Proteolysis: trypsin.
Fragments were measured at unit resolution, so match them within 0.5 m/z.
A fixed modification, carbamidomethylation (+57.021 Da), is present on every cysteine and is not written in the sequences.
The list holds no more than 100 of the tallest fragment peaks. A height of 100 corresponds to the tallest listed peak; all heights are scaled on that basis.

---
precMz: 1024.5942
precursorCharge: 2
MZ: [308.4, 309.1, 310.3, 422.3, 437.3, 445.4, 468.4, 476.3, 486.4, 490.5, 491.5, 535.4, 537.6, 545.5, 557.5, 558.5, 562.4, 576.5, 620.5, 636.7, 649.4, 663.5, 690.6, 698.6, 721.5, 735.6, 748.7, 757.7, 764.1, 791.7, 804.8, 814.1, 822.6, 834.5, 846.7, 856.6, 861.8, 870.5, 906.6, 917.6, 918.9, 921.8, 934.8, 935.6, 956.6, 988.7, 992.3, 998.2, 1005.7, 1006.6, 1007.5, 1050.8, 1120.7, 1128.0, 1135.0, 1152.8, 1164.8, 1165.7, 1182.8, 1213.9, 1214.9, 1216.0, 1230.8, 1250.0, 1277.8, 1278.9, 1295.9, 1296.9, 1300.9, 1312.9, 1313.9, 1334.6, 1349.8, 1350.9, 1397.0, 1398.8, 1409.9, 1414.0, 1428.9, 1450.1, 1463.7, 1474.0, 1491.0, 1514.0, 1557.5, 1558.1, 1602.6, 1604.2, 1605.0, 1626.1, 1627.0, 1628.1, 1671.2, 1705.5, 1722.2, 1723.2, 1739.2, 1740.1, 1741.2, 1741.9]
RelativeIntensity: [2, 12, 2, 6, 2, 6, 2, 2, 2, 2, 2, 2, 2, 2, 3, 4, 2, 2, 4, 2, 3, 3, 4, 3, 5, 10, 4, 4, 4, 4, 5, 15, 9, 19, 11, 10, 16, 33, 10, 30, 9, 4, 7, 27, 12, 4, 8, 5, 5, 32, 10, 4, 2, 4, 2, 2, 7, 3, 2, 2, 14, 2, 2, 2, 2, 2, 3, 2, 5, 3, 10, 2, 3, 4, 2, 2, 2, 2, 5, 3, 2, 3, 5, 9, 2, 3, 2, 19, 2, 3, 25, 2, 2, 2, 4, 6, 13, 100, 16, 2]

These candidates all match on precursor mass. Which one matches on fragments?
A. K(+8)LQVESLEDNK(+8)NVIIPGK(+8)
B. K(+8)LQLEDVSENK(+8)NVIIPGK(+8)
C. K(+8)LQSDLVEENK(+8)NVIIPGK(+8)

Candidate B: K(+8)LQLEDVSENK(+8)NVIIPGK(+8). b and y ions matched in the spectrum: 20 for A, 27 for B and 19 for C.

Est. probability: 0.99
Peaks accounted for: 309.1 is y3 | 422.3 is y4 | 535.4 is y5 | 620.5 is b5 | 735.6 is b6 | 748.7 is y7 | 814.1 is b14(2+) | 834.5 is b7 | 861.8 is b15-H2O(2+) | 870.5 is b15(2+) | 921.8 is b8 | 956.6 is y17(2+) | 1050.8 is b9 | 1164.8 is b10 | 1165.7 is b10 iso1 | 1214.9 is y11 | 1216.0 is y11 iso1 | 1295.9 is y12-H2O | 1300.9 is b11 | 1313.9 is y12 | 1428.9 is y13 | 1514.0 is b13 | 1558.1 is y14 | 1627.0 is b14 | 1628.1 is b14 iso1 | 1722.2 is b15-H2O | 1723.2 is b15-NH3 | 1740.1 is b15 | 1741.2 is b15 iso1